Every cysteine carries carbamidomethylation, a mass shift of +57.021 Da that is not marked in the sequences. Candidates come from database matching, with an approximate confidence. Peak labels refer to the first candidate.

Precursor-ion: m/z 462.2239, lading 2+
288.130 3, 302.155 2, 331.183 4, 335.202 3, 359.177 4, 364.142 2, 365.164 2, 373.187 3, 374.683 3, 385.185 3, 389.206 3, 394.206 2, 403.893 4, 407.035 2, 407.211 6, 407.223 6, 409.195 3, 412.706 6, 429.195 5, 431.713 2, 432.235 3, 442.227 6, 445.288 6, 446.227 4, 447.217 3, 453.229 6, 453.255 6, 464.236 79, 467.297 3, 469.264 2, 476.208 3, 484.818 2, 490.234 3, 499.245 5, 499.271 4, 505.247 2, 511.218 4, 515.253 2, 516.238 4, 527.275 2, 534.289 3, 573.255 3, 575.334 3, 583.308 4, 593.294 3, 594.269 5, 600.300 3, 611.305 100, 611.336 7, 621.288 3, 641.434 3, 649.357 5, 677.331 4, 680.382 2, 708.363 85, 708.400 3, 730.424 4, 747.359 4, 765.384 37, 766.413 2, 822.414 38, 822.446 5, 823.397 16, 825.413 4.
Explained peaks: 302.155 is int. GPF; 359.177 is int. GGPF; 374.683 is y7-NH3(2+); 389.206 is y3-H2O; 407.211 is y3; 446.227 is y4-H2O; 453.229 is precursor-H2O(2+); 464.236 is y4; 499.245 is b6-H2O; 593.294 is y5-H2O; 611.305 is y5; 708.363 is y6; 765.384 is y7; 822.414 is y8
Rank 1: TGGPFGTMR
ID confidence: 99%
Molecular formula: C39H62N12O12S
Calculated mass: 922.4331 Da
Explained intensity: 67%
Bonds covered: 6 of 8
Source protein: L-ascorbate peroxidase 1, cytosolic (APX1, Q05431)
Residues: 53-61
Organism: Arabidopsis thaliana
Precursor neutral mass: 922.433 Da

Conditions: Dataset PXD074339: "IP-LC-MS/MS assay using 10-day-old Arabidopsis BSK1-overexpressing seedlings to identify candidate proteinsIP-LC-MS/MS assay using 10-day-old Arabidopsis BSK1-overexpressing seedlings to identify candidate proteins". organism=Arabidopsis thaliana. Sample conditions: material: seedlings; time: 10 days; extract: anti-GFP immunoprecipitation. The peptides result from digestion with trypsin. Tandem mass spectra were obtained on timsTOF Pro by means of CID fragmentation.